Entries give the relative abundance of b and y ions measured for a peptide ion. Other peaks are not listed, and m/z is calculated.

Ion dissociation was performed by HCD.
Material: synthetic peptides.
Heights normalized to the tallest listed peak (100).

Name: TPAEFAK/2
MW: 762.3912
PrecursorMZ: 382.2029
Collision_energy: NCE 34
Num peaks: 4
147.11 100 y_1
199.11 10 b_2
270.14 14 b_3
365.22 8 y_3

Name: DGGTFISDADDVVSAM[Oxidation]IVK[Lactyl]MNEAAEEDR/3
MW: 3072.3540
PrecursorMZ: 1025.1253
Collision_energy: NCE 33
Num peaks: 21
173.06 6 b_2
175.12 41 y_1
230.08 14 b_3
290.15 24 y_2
331.12 15 b_4
419.19 38 y_3
478.19 23 b_5
548.23 20 y_4
591.28 10 b_6
619.27 36 y_5
690.31 49 y_6
793.34 8 b_8
819.35 23 y_7
933.39 73 y_8
1064.43 98 y_9
1094.43 21 b_11
1193.50 25 b_12
1264.55 100 y_10
1363.62 59 y_11
1476.70 19 y_12
1623.74 8 y_13

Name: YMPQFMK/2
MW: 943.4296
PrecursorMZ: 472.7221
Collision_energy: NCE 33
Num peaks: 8
147.11 34 y_1
278.15 11 y_2
295.11 4 b_2
325.67 20 y_5++
425.22 54 y_3
553.28 13 y_4
650.33 100 y_5
781.37 5 y_6

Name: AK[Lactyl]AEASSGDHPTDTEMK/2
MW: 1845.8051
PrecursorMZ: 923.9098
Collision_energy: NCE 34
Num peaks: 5
147.11 28 y_1
272.16 100 b_2
278.15 25 y_2
343.20 73 b_3
821.37 51 y_7

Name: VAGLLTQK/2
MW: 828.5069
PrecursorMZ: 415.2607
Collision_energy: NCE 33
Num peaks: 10
147.11 21 y_1
171.11 74 b_2
228.13 26 b_3
275.17 42 y_2
341.22 3 b_4
376.22 98 y_3
489.30 43 y_4
602.39 8 y_5
659.41 100 y_6
730.45 84 y_7